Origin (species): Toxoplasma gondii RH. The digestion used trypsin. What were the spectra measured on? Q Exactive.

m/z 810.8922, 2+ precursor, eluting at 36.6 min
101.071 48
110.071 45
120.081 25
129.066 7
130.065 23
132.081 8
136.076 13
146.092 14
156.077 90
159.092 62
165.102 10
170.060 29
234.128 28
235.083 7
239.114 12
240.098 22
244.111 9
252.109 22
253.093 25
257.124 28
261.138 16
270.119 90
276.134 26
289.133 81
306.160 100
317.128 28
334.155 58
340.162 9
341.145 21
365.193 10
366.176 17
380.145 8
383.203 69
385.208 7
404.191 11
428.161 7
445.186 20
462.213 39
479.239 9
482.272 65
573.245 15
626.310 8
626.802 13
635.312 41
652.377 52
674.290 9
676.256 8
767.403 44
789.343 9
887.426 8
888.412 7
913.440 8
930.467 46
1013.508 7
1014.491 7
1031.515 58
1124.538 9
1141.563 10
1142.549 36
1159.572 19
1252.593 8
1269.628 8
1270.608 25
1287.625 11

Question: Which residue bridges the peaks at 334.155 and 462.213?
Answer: The gap comes to 128.058. The residue that fits is glutamine (Q), residue mass 128.059.

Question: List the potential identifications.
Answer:
1. WFQQTYDGIVLNH, 99%

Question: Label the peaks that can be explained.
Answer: a2 at 306.160 | y1 at 156.077 | y2 at 270.119 | y3 at 383.203 | y4 at 482.272 | imm W at 159.092 | y9 at 1031.515 | b2 at 334.155 | y6 at 652.377 | imm Q at 101.071 | y8 at 930.467 | imm H at 110.071 | y7 at 767.403 | y11-H2O++ at 635.312 | b3 at 462.213 | y10-NH3 at 1142.549 | int(QQ) at 257.124 | int(FQ) at 276.134 | y11-NH3 at 1270.608 | imm F at 120.081 | y2-NH3 at 253.093 | y2-H2O at 252.109 | b3-NH3 at 445.186 | y10 at 1159.572 | y3-NH3 at 366.176 | b4-NH3 at 573.245 | imm Y at 136.076 | int(FQQ) at 404.191 | y11 at 1287.625 | y3-H2O at 365.193 | y10-H2O at 1141.563 | b5-NH3 at 674.290 | y8-NH3 at 913.440 | y11-H2O at 1269.628 | int(TYD) at 380.145 | int(DGIV) at 385.208 | y9-NH3 at 1014.491 | y9-H2O at 1013.508